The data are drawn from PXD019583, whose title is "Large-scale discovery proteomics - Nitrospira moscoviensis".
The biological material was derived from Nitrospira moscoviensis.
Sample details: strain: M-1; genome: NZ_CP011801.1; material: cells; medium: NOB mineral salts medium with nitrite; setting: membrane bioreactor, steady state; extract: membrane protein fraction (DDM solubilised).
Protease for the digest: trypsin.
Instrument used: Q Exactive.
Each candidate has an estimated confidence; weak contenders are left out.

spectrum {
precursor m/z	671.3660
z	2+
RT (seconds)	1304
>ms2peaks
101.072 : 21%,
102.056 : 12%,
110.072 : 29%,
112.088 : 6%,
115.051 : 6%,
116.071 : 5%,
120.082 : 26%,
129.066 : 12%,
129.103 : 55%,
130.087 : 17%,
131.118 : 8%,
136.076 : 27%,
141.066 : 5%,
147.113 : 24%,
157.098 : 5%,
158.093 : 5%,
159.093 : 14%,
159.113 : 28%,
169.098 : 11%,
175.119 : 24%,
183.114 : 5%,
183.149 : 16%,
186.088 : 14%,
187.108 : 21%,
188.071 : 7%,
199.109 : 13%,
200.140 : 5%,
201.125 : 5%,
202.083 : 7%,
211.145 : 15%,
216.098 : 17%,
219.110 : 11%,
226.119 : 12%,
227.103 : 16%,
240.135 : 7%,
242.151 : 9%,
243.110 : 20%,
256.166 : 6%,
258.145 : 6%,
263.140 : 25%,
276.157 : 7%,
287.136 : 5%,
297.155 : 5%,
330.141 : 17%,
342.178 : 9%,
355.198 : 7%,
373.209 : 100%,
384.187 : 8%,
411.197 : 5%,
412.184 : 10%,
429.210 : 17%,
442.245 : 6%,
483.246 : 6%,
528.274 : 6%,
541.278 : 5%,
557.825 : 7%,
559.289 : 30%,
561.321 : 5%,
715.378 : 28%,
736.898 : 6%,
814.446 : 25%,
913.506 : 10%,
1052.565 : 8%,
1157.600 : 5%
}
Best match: VSGGQVVGVWPEK [confident]
Chemical formula: C61H96N16O18
Theoretical neutral mass: 1340.7089 Da
Mass error: +6.4 ppm
Source protein: 3-dehydroquinate synthase (aroB, A0A0K2G9M9)
Precursor neutral mass: 1340.717 Da
Order not shown by the fragments: V1-S2, G3-Q5, G8-V9
Assignments: {"101.072": "imm(Q)", "102.056": "imm(E)", "115.051": "GG internal", "129.103": "y1-H2O", "130.087": "y1-NH3", "147.113": "y1", "157.098": "VG internal", "158.093": "GQ-CO internal", "159.093": "imm(W)", "159.113": "a2", "169.098": "b2-H2O", "186.088": "GQ internal", "187.108": "b2", "199.109": "PE-CO internal", "202.083": "SGG internal", "226.119": "b3-H2O", "227.103": "PE internal", "243.110": "GGQ internal", "256.166": "VVG internal", "258.145": "y2-H2O", "276.157": "y2", "330.141": "SGGQ internal", "342.178": "GGQV internal", "355.198": "y3-H2O", "373.209": "y3", "411.197": "b5-H2O", "412.184": "b5-NH3", "429.210": "b5", "442.245": "VGVW internal", "528.274": "b6", "541.278": "y4-H2O", "559.289": "y4", "715.378": "y6", "814.446": "y7"}